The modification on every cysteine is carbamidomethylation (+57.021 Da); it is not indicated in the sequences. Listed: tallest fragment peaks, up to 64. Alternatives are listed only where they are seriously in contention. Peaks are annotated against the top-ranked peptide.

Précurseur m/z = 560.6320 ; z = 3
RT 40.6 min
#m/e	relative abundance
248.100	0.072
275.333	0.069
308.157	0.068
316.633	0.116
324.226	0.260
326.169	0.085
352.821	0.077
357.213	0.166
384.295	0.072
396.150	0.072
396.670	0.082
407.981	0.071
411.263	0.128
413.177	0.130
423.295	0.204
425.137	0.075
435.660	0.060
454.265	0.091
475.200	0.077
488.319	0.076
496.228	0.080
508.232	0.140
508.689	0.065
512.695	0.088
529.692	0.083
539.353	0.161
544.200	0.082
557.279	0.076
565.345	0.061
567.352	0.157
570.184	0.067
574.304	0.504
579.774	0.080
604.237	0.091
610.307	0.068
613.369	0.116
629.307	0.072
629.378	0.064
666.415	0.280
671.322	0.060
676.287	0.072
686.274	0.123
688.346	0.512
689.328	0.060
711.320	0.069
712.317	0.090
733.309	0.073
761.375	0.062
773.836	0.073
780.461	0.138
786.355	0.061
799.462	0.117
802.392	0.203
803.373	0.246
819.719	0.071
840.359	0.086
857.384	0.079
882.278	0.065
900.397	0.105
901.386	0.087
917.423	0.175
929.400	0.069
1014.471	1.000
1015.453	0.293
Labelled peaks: 574.304 [y4], 688.346 [y5], 802.392 [y6], 917.423 [y7], 1014.471 [y8], 557.279 [y9++], 454.265 [b4], 567.352 [b5], 666.415 [b6], 671.322 [y5-NH3], 900.397 [y7-NH3], 539.353 [a5], 324.226 [internal-PII], 326.169 [internal-DPI], 423.295 [internal-PIIV], 604.237 [internal-PDNNY]
Possible peptides: {"KDPIIVPDNNYVHR": "99%"}
Intensity explained: 47%

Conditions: The digestion used trypsin. Instrument = timsTOF Pro.